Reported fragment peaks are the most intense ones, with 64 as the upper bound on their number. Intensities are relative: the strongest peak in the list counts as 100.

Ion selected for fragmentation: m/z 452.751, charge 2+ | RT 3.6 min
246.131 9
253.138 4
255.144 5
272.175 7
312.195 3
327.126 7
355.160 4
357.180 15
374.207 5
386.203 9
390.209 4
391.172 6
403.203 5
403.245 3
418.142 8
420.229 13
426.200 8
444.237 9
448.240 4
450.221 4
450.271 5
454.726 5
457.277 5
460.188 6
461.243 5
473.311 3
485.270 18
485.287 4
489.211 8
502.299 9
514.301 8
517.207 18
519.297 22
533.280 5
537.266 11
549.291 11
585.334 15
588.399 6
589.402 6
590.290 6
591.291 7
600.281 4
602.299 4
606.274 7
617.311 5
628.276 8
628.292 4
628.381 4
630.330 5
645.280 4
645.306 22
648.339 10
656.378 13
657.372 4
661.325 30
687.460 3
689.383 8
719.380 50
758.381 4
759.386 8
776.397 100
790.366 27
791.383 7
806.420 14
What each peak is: 420.23 -> y3 +C[+57.0215]IK, 519.30 -> y4 +V, 648.34 -> y5 +E, 719.38 -> y6 +A, 776.40 -> y7 +G, 386.20 -> b4, 485.27 -> b5 +V, 645.31 -> b6 +C[+57.0215], 758.38 -> b7 +I, 403.20 -> y3-NH3, 630.33 -> y5-H2O, 628.28 -> b6-NH3, 457.28 -> a5, 617.31 -> a6, 444.24 -> parent-NH3++, 460.19 -> internal AEVC[+57.0215]
Peptide matches:
1. KGAEVC[+57.0215]IK (99%)
Modified residues: carbamidomethylation on C6 | Share of listed intensity explained: 44% | Bonds covered: 7 of 7 | Order taken from the database: none

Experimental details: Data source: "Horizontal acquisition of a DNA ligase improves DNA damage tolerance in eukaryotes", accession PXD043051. Material from Adineta vaga was analysed. The sample: material: whole animal soluble protein extract. enzyme=trypsin. Measured on timsTOF Pro.